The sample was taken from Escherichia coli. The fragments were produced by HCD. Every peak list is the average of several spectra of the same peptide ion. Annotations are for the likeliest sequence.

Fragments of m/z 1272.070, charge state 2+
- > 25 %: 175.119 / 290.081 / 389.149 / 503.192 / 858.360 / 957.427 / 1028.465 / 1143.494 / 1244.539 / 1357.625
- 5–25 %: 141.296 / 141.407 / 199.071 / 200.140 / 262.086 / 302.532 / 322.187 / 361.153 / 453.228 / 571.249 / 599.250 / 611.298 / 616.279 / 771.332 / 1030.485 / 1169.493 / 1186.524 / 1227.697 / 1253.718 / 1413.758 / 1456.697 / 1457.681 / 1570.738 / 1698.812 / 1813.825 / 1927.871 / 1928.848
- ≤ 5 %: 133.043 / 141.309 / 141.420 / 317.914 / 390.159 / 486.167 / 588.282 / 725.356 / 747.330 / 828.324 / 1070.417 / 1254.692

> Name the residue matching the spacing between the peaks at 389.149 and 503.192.
The residue matching the gap of 114.043 is asparagine (N), residue mass 114.043.

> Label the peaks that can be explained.
  175.119 y1
  322.187 y2
  453.228 y3
  611.298 y5
  771.332 y6
  858.360 y7
  957.427 y8
  1028.465 y9
  1143.494 y10
  1244.539 y11
  1357.625 y12
  1456.697 y13
  1570.738 y14
  1813.825 y16
  1927.871 y17
  290.081 b2
  389.149 b3
  503.192 b4
  616.279 b5
  1186.524 b10
  486.167 b4-NH3
  599.250 b5-NH3
  828.324 b7-NH3
  1070.417 b9-NH3
  1169.493 b10-NH3
  133.043 a1
  262.086 a2
  361.153 a3
  588.282 a5
  390.159 b3+i
  1457.681 y13+i
  1928.848 y17+i

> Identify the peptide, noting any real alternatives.
1. C[+57.0215]EVNINDQNVITN[+0.9840]AVSC[+57.0215]GTMFR | high, 99%

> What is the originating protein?
Hydrogenase-1 large chain (hyaB, P0ACD8), residues 33 to 54.

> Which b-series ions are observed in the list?
b2, b3, b4, b5 and b10.